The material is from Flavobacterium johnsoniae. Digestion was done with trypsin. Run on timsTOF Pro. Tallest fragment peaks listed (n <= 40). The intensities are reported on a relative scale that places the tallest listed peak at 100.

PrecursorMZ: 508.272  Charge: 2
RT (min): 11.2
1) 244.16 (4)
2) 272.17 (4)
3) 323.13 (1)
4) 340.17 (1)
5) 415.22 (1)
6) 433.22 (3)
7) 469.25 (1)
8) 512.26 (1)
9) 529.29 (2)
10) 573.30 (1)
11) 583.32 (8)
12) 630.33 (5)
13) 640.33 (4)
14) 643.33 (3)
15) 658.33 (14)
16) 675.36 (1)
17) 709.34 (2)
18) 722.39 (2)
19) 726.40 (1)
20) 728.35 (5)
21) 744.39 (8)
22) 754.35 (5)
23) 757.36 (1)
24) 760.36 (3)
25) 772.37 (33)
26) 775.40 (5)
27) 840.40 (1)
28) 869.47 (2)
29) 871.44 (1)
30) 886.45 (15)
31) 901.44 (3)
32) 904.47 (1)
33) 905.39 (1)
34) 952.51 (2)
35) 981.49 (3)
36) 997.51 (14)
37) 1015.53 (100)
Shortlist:
1. EFRPQNPK: high, 90%
Formula: C45H70N14O13 | Calculated mass: 1014.5247 Da | Intensity explained: 73% | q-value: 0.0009 | Protein match: ATP-binding cassette, subfamily B (SAMN05444388_11398, A0A1M5UCF9) | Species: Flavobacterium johnsoniae
Explained peaks: y2 at 244.16, y5 at 583.32, b3 at 433.22, b5 at 658.33, b6 at 772.37, y4-NH3 at 469.25, y6-NH3 at 722.39, y7-NH3 at 869.47, b3-H2O at 415.22, b4-H2O at 512.26, b5-H2O at 640.33, b6-H2O at 754.35, a5 at 630.33, a6 at 744.39, p at 1015.53, int FRPQ at 529.29